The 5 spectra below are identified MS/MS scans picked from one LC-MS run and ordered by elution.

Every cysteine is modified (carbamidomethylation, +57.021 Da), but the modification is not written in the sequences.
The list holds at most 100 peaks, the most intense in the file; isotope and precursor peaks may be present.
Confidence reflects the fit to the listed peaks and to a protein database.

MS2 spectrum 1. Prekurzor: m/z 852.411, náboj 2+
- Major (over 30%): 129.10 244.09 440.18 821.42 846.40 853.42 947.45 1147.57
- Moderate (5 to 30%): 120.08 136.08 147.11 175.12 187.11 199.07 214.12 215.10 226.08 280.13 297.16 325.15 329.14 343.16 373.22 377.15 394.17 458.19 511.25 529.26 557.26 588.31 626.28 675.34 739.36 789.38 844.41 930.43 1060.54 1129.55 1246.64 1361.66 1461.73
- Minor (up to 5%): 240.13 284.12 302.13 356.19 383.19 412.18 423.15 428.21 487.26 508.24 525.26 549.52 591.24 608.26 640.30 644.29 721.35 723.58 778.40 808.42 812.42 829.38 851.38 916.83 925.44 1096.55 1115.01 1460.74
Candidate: ENVDVSITGNSTNPTR
Confidence: 99%
Measured neutral mass: 1702.807 Da
Fragment annotation:
175.12,y1
373.22,y3
487.26,y4
588.31,y5
675.34,y6
789.38,y7
846.40,y8
947.45,y9
1060.54,y10
1147.57,y11
1246.64,y12
1361.66,y13
1460.74,y14
244.09,b2
343.16,b3
458.19,b4
557.26,b5
644.29,b6
356.19,y3-NH3
829.38,y8-NH3
930.43,y9-NH3
1129.55,y11-H2O
226.08,b2-H2O
325.15,b3-H2O
440.18,b4-H2O
626.28,b6-H2O
739.36,b7-H2O
529.26,a5
187.11,internal VS
214.12,internal NV
215.10,internal VD
284.12,internal DVS-H2O
302.13,internal DVS
329.14,internal NVD
428.21,internal NVDV

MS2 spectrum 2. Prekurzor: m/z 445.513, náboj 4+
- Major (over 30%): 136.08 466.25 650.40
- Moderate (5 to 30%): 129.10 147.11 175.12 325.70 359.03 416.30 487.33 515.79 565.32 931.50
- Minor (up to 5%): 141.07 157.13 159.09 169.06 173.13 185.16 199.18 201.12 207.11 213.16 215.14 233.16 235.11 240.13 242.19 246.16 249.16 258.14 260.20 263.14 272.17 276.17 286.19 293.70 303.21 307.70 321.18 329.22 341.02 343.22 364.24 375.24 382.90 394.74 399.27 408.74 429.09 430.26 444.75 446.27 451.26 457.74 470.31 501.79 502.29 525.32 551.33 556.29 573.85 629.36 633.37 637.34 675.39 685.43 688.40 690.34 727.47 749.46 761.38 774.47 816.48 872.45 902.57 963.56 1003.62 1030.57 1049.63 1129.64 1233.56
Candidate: HPNILQLVDVFVTRK
Confidence: 85%
Measured neutral mass: 1778.023 Da
Fragment annotation:
147.11,y1
303.21,y2
650.40,y5
325.70,y5++
749.46,y6
375.24,y6++
963.56,y8
816.48,b7
408.74,b7++
1030.57,b9
515.79,b9++
1129.64,b10
565.32,b10++
129.10,y1-H2O
286.19,y2-NH3
633.37,y5-NH3

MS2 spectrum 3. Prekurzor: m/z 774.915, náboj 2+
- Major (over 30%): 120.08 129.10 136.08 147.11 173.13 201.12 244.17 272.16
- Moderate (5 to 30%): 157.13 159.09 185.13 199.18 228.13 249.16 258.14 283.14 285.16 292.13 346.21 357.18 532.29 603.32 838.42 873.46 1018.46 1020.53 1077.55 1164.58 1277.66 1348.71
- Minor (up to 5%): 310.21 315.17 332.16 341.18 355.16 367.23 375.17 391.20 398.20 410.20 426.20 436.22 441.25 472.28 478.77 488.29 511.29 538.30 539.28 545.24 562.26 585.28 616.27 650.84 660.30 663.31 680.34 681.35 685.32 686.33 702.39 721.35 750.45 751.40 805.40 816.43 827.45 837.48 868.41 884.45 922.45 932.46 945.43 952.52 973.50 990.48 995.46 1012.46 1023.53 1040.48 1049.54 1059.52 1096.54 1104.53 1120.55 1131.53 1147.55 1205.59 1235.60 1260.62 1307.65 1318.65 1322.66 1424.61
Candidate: TVALSGFGNVAWGAAK
Confidence: 99%
Measured neutral mass: 1547.815 Da
Fragment annotation:
147.11,y1
346.21,y4
532.29,y5
603.32,y6
702.39,y7
816.43,y8
873.46,y9
1020.53,y10
1077.55,y11
539.28,y11++
1164.58,y12
1277.66,y13
1348.71,y14
201.12,b2
272.16,b3
472.28,b5
1260.62,b13
129.10,y1-H2O
1147.55,y12-NH3
367.23,b4-H2O
511.29,b6-H2O
173.13,a2
244.17,a3
157.13,internal AL-CO
185.13,internal AL
258.14,internal LSG
285.16,internal NVA
292.13,internal SGF
120.08,immonium F
159.09,immonium W

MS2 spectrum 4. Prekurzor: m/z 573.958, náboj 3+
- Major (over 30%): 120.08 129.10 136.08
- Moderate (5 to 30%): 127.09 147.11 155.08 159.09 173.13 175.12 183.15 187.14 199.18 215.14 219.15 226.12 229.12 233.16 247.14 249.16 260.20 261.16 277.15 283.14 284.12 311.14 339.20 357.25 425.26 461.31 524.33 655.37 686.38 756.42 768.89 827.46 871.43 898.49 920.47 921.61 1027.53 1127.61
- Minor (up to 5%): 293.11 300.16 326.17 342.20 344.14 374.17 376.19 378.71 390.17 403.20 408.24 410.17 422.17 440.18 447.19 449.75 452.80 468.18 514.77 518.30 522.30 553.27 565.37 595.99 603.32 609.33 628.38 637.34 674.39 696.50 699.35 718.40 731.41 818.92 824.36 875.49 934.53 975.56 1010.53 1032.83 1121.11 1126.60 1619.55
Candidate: GPEYFVEAATMVLHR
Confidence: 99%
Measured neutral mass: 1718.852 Da
Fragment annotation:
175.12,y1
425.26,y3
524.33,y4
655.37,y5
756.42,y6
378.71,y6++
827.46,y7
898.49,y8
449.75,y8++
1027.53,y9
1126.60,y10
637.34,y11++
155.08,b2
284.12,b3
447.19,b4
408.24,y3-NH3
127.09,a2
219.15,internal FV-CO
229.12,internal VE
247.14,internal FV
283.14,internal YF-CO
293.11,internal EY
300.16,internal VEA
311.14,internal YF
376.19,internal FVE
390.17,internal PEY
403.20,internal ATMV
422.17,internal EYF-H2O
440.18,internal EYF
120.08,immonium F
136.08,immonium Y

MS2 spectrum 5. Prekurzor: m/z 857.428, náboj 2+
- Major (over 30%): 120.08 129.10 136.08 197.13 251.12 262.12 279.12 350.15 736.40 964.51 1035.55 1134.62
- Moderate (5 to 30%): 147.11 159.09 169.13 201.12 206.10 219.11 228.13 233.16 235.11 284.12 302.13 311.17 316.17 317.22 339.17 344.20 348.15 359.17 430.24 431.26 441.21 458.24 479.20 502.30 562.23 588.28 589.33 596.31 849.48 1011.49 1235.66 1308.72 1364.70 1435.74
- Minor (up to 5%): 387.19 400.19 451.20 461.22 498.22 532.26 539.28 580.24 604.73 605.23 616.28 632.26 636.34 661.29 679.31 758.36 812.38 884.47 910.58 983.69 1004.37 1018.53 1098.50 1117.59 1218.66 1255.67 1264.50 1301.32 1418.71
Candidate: MFAETVADIFSANGIK
Confidence: 99%
Measured neutral mass: 1712.841 Da
Fragment annotation:
147.11,y1
317.22,y3
431.26,y4
502.30,y5
589.33,y6
736.40,y7
849.48,y8
964.51,y9
1035.55,y10
1134.62,y11
1235.66,y12
1364.70,y13
1435.74,y14
279.12,b2
350.15,b3
479.20,b4
580.24,b5
679.31,b6
129.10,y1-H2O
1117.59,y11-NH3
1418.71,y14-NH3
562.23,b5-H2O
661.29,b6-H2O
251.12,a2
451.20,a4
201.12,internal TV
219.11,internal FA
235.11,internal FS
284.12,internal AET-H2O
302.13,internal AET
348.15,internal FAE
387.19,internal TVAD
120.08,immonium F

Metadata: Protease used: trypsin. Measurements were performed with Q Exactive HF as the instrument.